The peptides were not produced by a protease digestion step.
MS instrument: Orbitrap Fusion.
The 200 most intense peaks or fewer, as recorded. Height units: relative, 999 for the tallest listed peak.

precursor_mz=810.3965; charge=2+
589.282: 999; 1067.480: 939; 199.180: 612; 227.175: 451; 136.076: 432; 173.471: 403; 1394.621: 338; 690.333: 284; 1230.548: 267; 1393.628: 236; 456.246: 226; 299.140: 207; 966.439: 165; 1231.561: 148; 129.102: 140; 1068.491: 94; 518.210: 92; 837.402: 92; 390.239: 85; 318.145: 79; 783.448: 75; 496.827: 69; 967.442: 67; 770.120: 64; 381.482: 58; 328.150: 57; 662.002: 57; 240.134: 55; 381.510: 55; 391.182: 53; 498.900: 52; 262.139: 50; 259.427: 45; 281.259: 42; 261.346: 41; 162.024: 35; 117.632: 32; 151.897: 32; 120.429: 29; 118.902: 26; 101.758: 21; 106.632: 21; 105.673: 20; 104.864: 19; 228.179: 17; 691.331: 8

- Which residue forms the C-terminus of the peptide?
  D (aspartate).

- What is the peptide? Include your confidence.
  {"LLYYTEFTPTEKD": 0.99}

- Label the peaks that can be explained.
  589.282 = y5; 1067.480 = y9; 199.180 = a2; 227.175 = b2; 136.076 = imm. Y; 1394.621 = y11 iso1; 690.333 = y6; 1230.548 = y10; 1393.628 = y11; 456.246 = internal-PTEK; 966.439 = y8; 1231.561 = y10 iso1; 1068.491 = y9 iso1; 837.402 = y7; 390.239 = b3; 967.442 = y8 iso1; 328.150 = internal-PTE; 391.182 = y3; 262.139 = y2; 228.179 = b2 iso1; 691.331 = y6 iso1